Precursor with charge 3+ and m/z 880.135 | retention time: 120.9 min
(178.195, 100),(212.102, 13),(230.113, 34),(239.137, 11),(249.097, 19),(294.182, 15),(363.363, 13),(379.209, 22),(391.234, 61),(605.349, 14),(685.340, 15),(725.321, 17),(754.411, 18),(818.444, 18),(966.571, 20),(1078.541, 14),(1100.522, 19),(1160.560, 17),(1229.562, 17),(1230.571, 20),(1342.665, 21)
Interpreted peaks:
212.102,internal-GAT-H2O
230.113,internal-GAT
249.097,b2-NH3
294.182,y2
379.209,b3
391.234,y3
754.411,y6
818.444,b8
966.571,y8
Putative peptide: QHIPGATLLQQNDQQLVYSLPFK
Chance of being right: 90%
Theoretical neutral mass: 2637.3915 Da
Share of listed intensity explained: 44%
Species: Homo sapiens
Order not fixed by the main ion series: Q1-I3, P4-L8, L9-Q15, L16-V17, Y18-L20, F22-K23

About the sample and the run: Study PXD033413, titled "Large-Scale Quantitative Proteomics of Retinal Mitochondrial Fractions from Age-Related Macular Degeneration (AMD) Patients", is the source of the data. Sampled organism(s): Homo sapiens. Conditions of this sample: material: retinal pigment epithelium, organelle-enriched fraction; clinical group: early AMD (Minnesota Grading System stage 2). Proteolysis: trypsin. MS instrument: Orbitrap Fusion Lumos.